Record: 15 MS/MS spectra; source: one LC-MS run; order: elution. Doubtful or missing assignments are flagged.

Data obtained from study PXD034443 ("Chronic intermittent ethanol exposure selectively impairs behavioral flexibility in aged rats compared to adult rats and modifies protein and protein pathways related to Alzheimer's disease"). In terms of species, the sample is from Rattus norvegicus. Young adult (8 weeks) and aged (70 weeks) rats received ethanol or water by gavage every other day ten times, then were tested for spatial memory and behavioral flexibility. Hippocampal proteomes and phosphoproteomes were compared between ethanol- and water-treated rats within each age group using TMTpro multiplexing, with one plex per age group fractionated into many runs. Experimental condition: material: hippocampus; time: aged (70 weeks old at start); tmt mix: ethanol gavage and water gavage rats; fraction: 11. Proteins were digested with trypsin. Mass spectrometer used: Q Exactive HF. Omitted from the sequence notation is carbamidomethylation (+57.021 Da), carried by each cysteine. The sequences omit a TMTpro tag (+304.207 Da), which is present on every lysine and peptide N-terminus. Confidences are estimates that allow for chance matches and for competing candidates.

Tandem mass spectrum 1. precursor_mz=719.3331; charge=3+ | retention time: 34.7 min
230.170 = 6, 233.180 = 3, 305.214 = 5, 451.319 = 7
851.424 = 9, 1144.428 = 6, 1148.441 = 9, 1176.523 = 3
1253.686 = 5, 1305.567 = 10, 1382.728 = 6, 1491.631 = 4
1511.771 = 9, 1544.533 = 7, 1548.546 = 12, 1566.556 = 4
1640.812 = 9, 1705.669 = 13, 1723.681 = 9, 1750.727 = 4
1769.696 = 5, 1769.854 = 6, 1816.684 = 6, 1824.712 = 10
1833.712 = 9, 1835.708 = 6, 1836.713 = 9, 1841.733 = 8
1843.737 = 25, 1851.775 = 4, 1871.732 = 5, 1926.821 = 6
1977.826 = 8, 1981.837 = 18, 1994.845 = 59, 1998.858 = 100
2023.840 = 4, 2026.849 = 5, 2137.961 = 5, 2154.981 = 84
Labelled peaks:
mz,ion
451.32,y1
1176.52,y7
1305.57,y8
1491.63,y10
1750.73,y12
851.42,b5
1705.67,b12
305.21,tag ion
Top hit: TCVADENAENCDK with a sodium ion in place of a proton (+21.982 Da) (unlocalised) - 30%; alternatively other - 70%

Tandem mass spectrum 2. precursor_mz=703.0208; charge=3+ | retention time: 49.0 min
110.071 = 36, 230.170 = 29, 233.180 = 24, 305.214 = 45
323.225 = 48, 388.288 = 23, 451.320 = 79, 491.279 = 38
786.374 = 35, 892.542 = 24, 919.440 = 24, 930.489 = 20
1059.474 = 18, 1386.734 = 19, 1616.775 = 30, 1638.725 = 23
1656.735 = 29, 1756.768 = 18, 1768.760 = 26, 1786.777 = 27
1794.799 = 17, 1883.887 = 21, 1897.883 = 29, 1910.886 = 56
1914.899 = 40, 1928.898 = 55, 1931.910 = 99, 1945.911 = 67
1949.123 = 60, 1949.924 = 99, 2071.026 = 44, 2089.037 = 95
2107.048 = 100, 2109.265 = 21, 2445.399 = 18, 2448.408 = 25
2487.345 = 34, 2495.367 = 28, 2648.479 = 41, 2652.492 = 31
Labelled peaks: no assignments
Top hit: not identified

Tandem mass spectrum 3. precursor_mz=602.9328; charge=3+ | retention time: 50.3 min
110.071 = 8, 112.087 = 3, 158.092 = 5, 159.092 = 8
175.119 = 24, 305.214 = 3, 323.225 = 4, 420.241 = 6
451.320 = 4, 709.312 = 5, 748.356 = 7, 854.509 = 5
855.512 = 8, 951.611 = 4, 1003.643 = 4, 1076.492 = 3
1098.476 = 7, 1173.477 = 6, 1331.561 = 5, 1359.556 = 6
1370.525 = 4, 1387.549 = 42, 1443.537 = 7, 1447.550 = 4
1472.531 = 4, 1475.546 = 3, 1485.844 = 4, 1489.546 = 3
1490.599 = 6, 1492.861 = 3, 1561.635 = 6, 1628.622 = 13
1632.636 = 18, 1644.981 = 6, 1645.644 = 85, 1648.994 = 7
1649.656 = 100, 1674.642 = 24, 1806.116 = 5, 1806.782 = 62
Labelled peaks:
mz,ion
175.12,y1
748.36,y6
1076.49,y9
1387.55,y11
420.24,b1
1173.48,b7
1359.56,b8
1490.60,b9
1561.64,b10
158.09,y1-NH3
1370.53,y11-NH3
1331.56,a8
1806.78,precursor
112.09,R-NH3 immonium
159.09,W immonium
305.21,tag ion
Top hit: DCEQAENWMAAR and a sodium ion in place of a proton (+21.982 Da), position not fixed by the fragments - 90%

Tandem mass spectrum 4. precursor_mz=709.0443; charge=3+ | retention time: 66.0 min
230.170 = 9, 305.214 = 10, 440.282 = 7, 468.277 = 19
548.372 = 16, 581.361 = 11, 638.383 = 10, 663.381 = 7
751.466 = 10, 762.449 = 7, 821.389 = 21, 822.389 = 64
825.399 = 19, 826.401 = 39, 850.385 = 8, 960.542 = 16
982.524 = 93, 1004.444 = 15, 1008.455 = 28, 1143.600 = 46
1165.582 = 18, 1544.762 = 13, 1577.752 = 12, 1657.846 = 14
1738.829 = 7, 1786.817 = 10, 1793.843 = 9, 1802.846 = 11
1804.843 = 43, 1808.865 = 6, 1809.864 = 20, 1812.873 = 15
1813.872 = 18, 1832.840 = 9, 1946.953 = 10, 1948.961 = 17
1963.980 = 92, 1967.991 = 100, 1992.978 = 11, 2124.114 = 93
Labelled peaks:
mz,ion
548.37,y2
960.54,y6
1544.76,y11
1657.85,y12
468.28,b1
581.36,b2
638.38,b3
751.47,b4
1165.58,b7
1577.75,b11
440.28,a1
305.21,tag ion
Top hit: YLGLYNDPNSNPK, carrying a sodium ion in place of a proton (+21.982 Da) at an undetermined site - 40%; alternatively other - 60%

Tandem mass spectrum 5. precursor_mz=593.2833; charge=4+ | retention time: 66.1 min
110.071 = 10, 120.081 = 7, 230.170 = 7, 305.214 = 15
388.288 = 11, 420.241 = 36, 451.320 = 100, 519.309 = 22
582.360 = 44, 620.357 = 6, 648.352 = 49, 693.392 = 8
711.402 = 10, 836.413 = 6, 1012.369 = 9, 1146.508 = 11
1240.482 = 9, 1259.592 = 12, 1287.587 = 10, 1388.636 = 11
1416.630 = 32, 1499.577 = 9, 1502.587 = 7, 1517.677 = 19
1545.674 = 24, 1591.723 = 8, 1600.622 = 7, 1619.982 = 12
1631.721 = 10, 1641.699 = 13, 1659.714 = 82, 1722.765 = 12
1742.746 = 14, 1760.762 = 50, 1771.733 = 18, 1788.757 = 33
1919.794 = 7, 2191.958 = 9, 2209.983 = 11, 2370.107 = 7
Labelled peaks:
mz,ion
451.32,y1
582.36,y2
711.40,y3
1591.72,y11
1722.77,y12
420.24,b1
519.31,b2
648.35,b3
836.41,b5
1416.63,b10
1545.67,b11
1659.71,b12
1788.76,b13
1919.79,b14
693.39,y3-H2O
1517.68,y10-NH3
1641.70,b12-H2O
1771.73,b13-NH3
620.36,a3
1388.64,a10
1631.72,a12
1760.76,a13
2370.11,precursor
305.21,tag ion
Top hit: DVEMGNSVIEENEMK plus a calcium ion in place of two protons (+37.947 Da), site not determined - 90%

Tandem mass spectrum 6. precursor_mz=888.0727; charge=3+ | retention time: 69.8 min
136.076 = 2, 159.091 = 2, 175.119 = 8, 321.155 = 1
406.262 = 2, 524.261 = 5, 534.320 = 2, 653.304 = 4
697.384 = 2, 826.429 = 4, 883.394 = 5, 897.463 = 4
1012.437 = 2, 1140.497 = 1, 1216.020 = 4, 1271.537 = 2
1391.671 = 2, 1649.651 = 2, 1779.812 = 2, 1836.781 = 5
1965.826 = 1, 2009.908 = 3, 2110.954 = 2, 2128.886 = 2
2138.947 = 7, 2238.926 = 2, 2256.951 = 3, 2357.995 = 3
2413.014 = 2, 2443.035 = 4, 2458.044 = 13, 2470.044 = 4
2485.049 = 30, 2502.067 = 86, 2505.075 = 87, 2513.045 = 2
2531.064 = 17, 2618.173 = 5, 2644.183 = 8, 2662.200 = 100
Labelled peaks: no assignments
Top hit: none found

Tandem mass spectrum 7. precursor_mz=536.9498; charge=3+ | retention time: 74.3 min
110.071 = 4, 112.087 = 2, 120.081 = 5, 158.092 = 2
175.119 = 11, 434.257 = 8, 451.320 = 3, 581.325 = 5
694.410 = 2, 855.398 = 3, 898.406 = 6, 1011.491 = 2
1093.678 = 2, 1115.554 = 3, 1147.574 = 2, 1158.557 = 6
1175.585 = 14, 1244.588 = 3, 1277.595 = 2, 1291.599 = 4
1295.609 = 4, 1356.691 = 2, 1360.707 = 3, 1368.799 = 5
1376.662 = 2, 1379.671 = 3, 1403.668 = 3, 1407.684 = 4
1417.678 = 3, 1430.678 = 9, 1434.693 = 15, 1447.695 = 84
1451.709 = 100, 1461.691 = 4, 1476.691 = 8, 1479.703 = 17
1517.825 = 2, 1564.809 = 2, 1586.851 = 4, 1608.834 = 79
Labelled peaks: no assignments
Top hit: no peptide assigned

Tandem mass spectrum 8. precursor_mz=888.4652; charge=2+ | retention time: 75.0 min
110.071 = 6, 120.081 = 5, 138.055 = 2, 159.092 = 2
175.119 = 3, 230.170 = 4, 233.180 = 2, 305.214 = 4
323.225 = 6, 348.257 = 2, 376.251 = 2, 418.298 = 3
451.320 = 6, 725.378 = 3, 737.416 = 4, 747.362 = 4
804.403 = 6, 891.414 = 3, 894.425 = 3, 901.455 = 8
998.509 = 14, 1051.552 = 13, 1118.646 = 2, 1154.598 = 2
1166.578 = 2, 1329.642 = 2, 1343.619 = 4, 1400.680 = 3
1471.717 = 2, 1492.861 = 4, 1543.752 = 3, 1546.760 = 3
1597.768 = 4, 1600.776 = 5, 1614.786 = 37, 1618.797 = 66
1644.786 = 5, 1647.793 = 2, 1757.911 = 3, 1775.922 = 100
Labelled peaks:
mz,ion
451.32,y1
1166.58,y7
1329.64,y8
1400.68,y9
376.25,b1
747.36,b4
348.26,a1
1775.92,precursor
120.08,F immonium
159.09,W immonium
305.21,tag ion
Top hit: AAYDAFSSWK plus a sodium ion in place of a proton (+21.982 Da), site not determined - 40%; alternatively other - 60%

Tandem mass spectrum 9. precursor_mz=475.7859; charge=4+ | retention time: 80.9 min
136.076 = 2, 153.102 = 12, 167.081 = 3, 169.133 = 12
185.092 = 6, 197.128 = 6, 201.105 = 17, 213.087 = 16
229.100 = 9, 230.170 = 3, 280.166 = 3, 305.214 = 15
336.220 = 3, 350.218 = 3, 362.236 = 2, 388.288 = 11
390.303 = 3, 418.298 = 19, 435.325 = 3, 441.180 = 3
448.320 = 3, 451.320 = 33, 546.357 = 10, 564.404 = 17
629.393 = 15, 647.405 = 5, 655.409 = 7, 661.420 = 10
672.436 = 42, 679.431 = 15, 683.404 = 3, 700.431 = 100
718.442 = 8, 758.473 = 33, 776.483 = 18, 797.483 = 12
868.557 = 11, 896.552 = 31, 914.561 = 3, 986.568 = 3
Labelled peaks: no assignments
Top hit: unidentified

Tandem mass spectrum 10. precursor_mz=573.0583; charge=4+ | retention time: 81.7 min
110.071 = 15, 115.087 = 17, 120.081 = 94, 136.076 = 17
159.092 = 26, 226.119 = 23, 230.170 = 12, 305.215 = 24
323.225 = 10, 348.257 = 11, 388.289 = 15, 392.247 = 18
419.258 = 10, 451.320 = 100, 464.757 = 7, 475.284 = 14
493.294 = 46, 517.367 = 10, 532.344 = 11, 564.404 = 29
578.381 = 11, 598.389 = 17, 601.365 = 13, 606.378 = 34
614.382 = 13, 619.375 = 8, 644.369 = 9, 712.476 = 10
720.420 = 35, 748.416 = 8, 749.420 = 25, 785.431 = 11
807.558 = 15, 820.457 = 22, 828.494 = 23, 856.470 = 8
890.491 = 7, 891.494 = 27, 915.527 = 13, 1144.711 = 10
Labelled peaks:
mz,ion
451.32,y1
598.39,y2
828.49,y4
915.53,y5
392.25,b1
493.29,b2
606.38,b3
720.42,b4
475.28,b2-H2O
578.38,a3
226.12,internal PQ
120.08,F immonium
159.09,W immonium
305.22,tag ion
Top hit: STLNPQWNESFT(-18.01)FK - 80%; alternatively STLNPQWNES(-18.01)FTFK - 5%; alternatively other - 15%

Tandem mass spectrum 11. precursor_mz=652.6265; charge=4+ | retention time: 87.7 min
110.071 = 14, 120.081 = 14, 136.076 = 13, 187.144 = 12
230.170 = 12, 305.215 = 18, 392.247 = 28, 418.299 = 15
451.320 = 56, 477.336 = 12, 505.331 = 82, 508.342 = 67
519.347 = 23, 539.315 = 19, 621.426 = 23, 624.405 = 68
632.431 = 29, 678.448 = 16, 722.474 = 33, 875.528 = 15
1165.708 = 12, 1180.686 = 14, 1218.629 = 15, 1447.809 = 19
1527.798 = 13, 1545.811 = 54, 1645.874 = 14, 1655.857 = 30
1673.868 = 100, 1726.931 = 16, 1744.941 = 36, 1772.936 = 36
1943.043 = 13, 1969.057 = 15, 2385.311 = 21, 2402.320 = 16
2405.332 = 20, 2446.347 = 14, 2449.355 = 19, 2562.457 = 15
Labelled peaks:
mz,ion
451.32,y1
508.34,y2
621.43,y3
722.47,y4
1218.63,b5
1545.81,b8
1673.87,b9
1772.94,b10
1527.80,b8-H2O
1655.86,b9-H2O
1969.06,b12-H2O
392.25,a1
1645.87,a9
1744.94,a10
305.22,tag ion
Top hit: DKVNDIVDQVITIGK plus a calcium ion in place of two protons (+37.947 Da), site not determined - 90%

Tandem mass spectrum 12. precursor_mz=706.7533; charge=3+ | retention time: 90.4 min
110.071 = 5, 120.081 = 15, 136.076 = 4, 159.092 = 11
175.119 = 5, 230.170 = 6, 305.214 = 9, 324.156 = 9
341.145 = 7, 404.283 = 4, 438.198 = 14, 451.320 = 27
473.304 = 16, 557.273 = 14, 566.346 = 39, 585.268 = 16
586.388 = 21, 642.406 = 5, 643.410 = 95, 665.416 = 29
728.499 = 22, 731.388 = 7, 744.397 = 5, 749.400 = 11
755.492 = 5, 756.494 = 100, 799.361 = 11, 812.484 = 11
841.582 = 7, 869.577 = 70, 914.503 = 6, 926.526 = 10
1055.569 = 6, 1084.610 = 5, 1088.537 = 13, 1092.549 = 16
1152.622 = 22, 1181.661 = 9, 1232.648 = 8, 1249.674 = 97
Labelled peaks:
mz,ion
451.32,y1
566.35,y2
665.42,y3
812.48,y4
926.53,y5
1055.57,y6
1152.62,y7
1249.67,y8
473.30,b2
586.39,b3
643.41,b4
756.49,b5
869.58,b6
1232.65,y8-NH3
728.50,a5
841.58,a6
324.16,internal PPE
341.15,internal PEN
438.20,internal PPEN
585.27,internal PPENF
120.08,F immonium
305.21,tag ion
Top hit: PALGILPPENFVDK - 99%
PTMs: only the fixed ones; Chemical formula: C87[13C]14H162N18[15N]4O26; Matched intensity: 82%; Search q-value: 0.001

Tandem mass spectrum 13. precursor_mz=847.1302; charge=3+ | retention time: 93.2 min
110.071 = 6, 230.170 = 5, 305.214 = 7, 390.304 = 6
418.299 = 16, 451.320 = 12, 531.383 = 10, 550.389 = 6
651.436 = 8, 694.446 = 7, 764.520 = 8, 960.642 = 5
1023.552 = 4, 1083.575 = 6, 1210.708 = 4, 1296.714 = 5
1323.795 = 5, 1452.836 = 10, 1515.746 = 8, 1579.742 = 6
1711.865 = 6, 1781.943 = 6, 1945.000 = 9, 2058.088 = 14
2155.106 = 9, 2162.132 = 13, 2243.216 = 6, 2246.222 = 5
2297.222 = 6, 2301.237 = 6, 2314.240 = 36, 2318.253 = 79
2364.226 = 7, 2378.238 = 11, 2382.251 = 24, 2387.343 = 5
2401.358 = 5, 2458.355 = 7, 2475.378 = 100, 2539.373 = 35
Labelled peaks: no assignments
Top hit: unknown

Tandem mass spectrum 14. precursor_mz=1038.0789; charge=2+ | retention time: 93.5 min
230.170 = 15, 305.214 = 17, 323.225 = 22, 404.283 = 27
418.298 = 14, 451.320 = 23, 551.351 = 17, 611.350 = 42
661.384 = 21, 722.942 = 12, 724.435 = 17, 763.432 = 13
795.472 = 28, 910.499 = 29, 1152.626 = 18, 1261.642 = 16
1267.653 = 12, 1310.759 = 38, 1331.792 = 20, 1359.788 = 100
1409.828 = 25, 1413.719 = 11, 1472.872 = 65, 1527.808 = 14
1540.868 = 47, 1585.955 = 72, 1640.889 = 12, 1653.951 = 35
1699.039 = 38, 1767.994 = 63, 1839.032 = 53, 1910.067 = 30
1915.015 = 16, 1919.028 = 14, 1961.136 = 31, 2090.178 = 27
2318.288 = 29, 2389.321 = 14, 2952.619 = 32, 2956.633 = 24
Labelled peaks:
mz,ion
404.28,b1
551.35,b2
763.43,b4
1310.76,b6
1409.83,b7
1540.87,b8
1653.95,b9
1767.99,b10
1839.03,b11
1910.07,b12
305.21,tag ion
Top hit: VFPDKDVMLNAAF - 99%
PTMs: only the fixed ones; Chemical formula: C84[13C]14H153N17[15N]4O25S; Matched intensity: 32%; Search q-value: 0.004

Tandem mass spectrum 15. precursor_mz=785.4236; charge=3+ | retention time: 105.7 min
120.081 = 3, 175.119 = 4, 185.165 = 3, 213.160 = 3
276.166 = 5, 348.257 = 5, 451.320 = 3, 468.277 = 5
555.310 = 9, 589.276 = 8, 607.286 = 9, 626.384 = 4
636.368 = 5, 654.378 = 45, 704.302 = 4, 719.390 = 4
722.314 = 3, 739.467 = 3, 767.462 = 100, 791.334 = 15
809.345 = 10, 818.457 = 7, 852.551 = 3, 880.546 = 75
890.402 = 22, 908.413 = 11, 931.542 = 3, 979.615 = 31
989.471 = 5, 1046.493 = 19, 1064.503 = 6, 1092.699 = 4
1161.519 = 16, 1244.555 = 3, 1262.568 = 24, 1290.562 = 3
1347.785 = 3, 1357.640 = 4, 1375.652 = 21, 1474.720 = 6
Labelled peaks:
mz,ion
175.12,y1
276.17,y2
607.29,y5
722.31,y6
791.33,y7
890.40,y8
989.47,y9
1046.49,y10
1161.52,y11
1262.57,y12
1375.65,y13
1474.72,y14
468.28,b1
555.31,b2
654.38,b3
767.46,b4
880.55,b5
979.62,b6
1092.70,b7
589.28,y5-H2O
704.30,y6-H2O
1244.56,y12-H2O
1357.64,y13-H2O
636.37,b3-H2O
1347.79,b10-H2O
626.38,a3
739.47,a4
852.55,a5
185.17,internal VL-CO
213.16,internal VL
Top hit: YSVLLVLTDGVVS(-18.01)DMAETR - 45%; alternatively YSVLLVLTD(-18.01)GVVSDMAETR - 20%; alternatively YSVLLVLTDGVVSD(-18.01)MAETR - 10%; alternatively other - 25%